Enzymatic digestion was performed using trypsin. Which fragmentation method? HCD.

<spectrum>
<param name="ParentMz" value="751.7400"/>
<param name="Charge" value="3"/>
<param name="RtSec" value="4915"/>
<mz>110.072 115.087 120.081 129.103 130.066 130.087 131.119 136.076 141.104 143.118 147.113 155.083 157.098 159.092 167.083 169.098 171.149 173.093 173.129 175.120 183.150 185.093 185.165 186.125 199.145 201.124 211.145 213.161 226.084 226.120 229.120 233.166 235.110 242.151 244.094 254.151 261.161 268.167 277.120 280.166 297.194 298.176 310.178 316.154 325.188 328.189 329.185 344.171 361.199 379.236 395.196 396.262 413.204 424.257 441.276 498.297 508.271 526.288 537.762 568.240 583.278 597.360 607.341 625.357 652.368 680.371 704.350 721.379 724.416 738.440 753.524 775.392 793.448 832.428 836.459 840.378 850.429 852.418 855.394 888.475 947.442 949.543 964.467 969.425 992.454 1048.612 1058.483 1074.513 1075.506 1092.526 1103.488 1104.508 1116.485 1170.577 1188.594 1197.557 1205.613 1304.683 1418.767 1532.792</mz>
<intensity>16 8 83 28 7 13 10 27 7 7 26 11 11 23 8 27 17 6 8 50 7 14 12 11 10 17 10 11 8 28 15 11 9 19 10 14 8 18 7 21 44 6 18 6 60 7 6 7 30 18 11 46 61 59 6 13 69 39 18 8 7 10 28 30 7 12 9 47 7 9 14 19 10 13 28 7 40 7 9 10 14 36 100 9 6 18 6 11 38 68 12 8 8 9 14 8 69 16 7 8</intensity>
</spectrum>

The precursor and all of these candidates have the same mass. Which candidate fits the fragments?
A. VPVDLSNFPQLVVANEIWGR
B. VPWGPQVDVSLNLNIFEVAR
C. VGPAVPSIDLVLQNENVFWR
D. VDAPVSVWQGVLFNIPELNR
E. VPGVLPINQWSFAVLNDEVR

Choose C, VGPAVPSIDLVLQNENVFWR.

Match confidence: confident
Fragment ions:
mz,ion
175.12,y1+
361.20,y2+
508.27,y3+
607.34,y4+
721.38,y5+
850.43,y6+
964.47,y7+
1092.53,y8+
1205.61,y9+
1304.68,y10+
1532.79,y12+
157.10,b2+
254.15,b3+
325.19,b4+
424.26,b5+
836.46,b9+
949.54,b10+
1048.61,b11+
344.17,y2-NH3+
704.35,y5-NH3+
947.44,y7-NH3+
1074.51,y8-H2O+
1075.51,y8-NH3+
537.76,y8-H2O++
1188.59,y9-NH3+
129.10,a2+
297.19,a4+
396.26,a5+
141.10,PA-CO internal
155.08,GP internal
167.08,PS-H2O internal
169.10,PA internal
173.13,SI-CO internal
185.09,PS internal
185.17,LV-CO internal
201.12,SI internal
213.16,LV internal
226.08,NE-H2O internal
226.12,GPA internal
229.12,ID internal
242.15,LQ internal
244.09,NE internal
268.17,PAV internal
280.17,PSI-H2O internal
298.18,PSI internal
316.15,SID internal
328.19,DLV internal
413.20,PSID internal
441.28,IDLV internal
526.29,PSIDL internal
625.36,PSIDLV internal
120.08,immonium F
159.09,immonium W